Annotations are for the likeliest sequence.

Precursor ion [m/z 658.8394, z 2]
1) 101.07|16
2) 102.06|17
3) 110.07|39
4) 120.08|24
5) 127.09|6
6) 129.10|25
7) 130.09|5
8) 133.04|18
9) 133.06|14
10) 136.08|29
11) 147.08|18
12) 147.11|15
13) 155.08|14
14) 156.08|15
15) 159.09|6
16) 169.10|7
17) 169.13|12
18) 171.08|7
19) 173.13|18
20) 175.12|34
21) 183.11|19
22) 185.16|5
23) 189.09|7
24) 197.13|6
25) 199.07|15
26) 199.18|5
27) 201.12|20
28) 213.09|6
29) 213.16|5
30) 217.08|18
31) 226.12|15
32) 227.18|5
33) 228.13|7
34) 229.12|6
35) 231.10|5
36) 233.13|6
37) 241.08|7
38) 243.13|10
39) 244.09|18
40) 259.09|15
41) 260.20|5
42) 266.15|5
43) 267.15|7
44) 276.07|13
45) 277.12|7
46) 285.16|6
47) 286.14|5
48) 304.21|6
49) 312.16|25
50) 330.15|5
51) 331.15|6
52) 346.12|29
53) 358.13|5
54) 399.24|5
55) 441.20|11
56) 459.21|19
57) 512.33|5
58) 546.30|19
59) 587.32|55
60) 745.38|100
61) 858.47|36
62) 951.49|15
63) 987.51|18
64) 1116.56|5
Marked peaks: y1 +R 175.12 | y5 587.32 | y7 +SA 745.38 | y8 +I 858.47 | y9 +E 987.51 | y10 +E 1116.56 | b2 +LS 201.12 | b4 +EE 459.21 | b2-H2O 183.11 | b3-H2O 312.16 | b4-H2O 441.20 | a2 173.13 | internal SEE 346.12 | imm(E) 102.06
Putative IDs:
* LSEEISAPVSER, probability 99%
Theoretical neutral mass: 1315.6620 Da
Precursor mass error: +1.7 ppm
Matched intensity: 43%
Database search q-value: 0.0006
Source protein: Transmembrane protein 35B (TMEM35B, Q8NCS4)
Position in protein: 24-35
Protein's organism: Homo sapiens
Measured neutral mass: 1315.664 Da

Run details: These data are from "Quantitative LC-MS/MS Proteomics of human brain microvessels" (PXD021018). Sample species: Homo sapiens. Brain microvessel protein solubilised with sodium deoxycholate, FASP digestion with Lys-C and trypsin, C18 desalting; 180 min reversed-phase gradient on UltiMate 3000 nanoLC coupled to Q Exactive HF, positive mode data-dependent acquisition. Conditions of this sample: material: brain microvessels; extract: tryptic peptides (FASP). Peptides were produced with trypsin as the protease. Spectra were acquired by HCD fragmentation; the instrument was Q Exactive HF.